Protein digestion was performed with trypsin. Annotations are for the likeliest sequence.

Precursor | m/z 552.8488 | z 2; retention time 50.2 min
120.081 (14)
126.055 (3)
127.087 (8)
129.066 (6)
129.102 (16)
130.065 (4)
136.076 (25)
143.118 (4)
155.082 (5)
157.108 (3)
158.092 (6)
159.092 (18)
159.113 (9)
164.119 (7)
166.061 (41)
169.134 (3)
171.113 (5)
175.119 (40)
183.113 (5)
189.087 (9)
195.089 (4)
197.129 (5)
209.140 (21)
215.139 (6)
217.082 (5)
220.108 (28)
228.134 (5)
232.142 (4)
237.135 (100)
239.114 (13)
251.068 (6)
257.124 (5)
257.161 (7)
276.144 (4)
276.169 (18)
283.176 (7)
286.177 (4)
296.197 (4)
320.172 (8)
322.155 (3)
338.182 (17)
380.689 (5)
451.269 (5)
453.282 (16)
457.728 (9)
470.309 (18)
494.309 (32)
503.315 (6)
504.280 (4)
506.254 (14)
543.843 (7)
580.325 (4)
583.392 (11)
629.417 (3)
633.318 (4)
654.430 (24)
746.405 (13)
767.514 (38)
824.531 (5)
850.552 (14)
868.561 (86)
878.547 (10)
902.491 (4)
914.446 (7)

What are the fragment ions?
175.119 [y1 +R]; 470.309 [y4 +PVV]; 583.392 [y5 +L]; 654.430 [y6 +A]; 767.514 [y7 +L]; 868.561 [y8 +T]; 503.315 [y9++ +H]; 237.135 [b2 +VH]; 338.182 [b3 +T]; 451.269 [b4 +L]; 157.108 [y1-H2O]; 158.092 [y1-NH3]; 257.161 [y2-NH3]; 453.282 [y4-NH3]; 850.552 [y8-H2O]; 494.309 [y9-H2O++]; 320.172 [b3-H2O]; 209.140 [a2]; 543.843 [p-H2O++]; 169.134 [PV-CO internal]; 197.129 [PV internal]; 215.139 [TL internal]; 239.114 [HT internal]; 286.177 [TLA internal]; 296.197 [PVV internal]

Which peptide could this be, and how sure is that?
VHTLALPVVR
Probability correct: 0.99
Could also be: nothing close

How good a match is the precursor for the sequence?
We calculate m/z 552.8480, so the error is +1.4 ppm.

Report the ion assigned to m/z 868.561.
Peak at m/z 868.561, assigned y8: the last 8 residues (TLALPVVR), charge 1+.